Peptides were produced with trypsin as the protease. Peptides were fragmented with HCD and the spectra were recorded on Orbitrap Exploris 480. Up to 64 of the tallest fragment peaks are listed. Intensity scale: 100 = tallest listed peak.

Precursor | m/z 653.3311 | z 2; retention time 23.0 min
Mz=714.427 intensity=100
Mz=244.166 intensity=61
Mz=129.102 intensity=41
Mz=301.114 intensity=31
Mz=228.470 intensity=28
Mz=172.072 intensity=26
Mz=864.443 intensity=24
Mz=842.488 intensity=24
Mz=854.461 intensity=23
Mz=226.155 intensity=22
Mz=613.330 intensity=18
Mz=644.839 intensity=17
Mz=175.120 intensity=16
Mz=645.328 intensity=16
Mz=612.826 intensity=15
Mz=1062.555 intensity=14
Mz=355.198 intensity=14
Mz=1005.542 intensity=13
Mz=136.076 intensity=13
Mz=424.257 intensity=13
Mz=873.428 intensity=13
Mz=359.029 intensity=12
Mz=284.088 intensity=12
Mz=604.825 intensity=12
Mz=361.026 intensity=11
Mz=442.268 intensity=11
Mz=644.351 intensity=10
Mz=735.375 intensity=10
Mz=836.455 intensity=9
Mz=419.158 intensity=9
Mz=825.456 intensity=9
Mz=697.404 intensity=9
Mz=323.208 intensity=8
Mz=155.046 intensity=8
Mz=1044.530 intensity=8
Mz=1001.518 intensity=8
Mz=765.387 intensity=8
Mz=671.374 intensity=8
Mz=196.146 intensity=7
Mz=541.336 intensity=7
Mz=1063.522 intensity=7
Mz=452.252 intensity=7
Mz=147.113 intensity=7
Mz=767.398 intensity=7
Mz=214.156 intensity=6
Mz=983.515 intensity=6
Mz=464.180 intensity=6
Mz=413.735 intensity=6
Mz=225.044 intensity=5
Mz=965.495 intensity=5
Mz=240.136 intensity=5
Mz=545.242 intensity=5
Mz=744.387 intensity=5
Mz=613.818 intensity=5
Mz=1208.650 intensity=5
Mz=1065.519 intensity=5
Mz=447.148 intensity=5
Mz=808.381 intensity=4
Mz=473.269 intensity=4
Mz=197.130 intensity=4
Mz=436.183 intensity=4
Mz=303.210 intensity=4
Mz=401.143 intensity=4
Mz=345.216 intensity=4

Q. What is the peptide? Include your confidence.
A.
* GNEYQPSNIKR - 99%

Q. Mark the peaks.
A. 136.076 imm(Y), 155.046 b2-NH3, 172.072 b2, 175.120 y1, 284.088 b3-NH3, 301.114 b3, 303.210 y2, 436.183 a4, 447.148 b4-NH3, 464.180 b4, 697.404 y6-NH3, 714.427 y6, 825.456 y7-NH3, 842.488 y7, 1005.542 y8

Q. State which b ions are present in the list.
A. b2, b3 and b4.

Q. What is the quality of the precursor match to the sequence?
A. Referenced to the computed m/z of 653.3309, the error is +0.3 ppm.

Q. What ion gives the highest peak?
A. The signal at m/z 714.427 is annotated y6: the last 6 residues (PSNIKR), charge 1+.

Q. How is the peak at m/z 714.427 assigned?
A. The ion observed at m/z 714.427 is y6. It represents the last 6 residues (PSNIKR), charge 1+.